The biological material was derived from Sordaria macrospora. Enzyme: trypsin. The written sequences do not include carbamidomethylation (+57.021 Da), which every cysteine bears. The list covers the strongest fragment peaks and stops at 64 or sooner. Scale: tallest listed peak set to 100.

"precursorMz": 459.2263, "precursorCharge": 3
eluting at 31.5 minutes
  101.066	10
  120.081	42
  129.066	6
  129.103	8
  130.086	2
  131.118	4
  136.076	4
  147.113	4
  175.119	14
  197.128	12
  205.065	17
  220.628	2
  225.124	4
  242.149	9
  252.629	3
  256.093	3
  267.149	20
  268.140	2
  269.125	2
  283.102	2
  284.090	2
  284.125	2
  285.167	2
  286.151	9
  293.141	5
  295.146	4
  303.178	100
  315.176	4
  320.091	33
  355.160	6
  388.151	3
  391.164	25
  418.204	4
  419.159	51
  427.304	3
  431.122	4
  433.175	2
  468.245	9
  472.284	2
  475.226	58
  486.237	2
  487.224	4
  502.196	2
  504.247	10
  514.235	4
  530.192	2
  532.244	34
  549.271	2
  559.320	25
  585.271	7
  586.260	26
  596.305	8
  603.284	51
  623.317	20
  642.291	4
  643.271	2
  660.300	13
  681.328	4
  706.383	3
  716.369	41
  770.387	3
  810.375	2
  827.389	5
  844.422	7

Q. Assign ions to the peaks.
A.
- y1, 175.12
- b2, 205.07
- int(IQ), 242.15
- b3-64, 256.09
- y2-18, 285.17
- y2-17, 286.15
- y5-18^2, 293.14
- y2, 303.18
- b3, 320.09
- b4-64, 355.16
- a4, 391.16
- y3, 418.20
- b4, 419.16
- b5-64, 468.25
- y4, 475.23
- a5, 504.25
- b5-18, 514.24
- b5, 532.24
- y5-18, 585.27
- y5-17, 586.26
- b6-64, 596.31
- y5, 603.28
- b6-18, 642.29
- b6-17, 643.27
- b6, 660.30
- y6, 716.37
- y7, 844.42

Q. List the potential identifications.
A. M(+15.99)GDVIQLQGDQR, 99%

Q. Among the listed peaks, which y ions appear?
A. y1, y2, y3, y4, y5, y6 and y7.